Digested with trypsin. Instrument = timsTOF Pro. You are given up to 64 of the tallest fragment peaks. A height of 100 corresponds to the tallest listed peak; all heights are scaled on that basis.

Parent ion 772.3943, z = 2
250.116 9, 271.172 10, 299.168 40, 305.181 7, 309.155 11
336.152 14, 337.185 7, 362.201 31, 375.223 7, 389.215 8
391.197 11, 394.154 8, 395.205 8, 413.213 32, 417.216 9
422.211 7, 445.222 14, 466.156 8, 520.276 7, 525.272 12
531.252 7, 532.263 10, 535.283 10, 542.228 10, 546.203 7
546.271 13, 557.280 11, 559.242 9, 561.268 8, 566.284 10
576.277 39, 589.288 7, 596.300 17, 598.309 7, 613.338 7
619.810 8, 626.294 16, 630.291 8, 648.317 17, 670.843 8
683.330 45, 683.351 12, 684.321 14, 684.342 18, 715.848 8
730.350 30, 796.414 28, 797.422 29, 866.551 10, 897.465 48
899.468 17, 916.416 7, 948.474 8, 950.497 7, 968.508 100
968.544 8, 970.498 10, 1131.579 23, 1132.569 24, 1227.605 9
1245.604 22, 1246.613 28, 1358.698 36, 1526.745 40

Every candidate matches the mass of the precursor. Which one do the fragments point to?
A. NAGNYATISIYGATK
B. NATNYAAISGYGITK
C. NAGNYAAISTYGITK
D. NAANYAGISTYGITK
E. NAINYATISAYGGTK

E, i.e. NAINYATISAYGGTK. b and y ions matched: 1 for A, 1 for B, 1 for C, 1 for D and 16 for E.

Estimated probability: 99%
Peak labels:
305.18,y3
362.20,y4
525.27,y5
596.30,y6
683.33,y7
796.41,y8
897.47,y9
968.51,y10
1131.58,y11
566.28,y11^2+
1245.60,y12
1358.70,y13
299.17,b3
413.21,b4
576.28,b5
948.47,b9
950.50,y10-H2O
557.28,y11-H2O^2+
1227.61,y12-H2O
670.84,y13-H2O^2+
395.21,b4-H2O
559.24,b5-NH3
630.29,b6-NH3
730.35,b7-H2O
271.17,a3
336.15,int. YAT
391.20,int. INY
1246.61,y12 iso1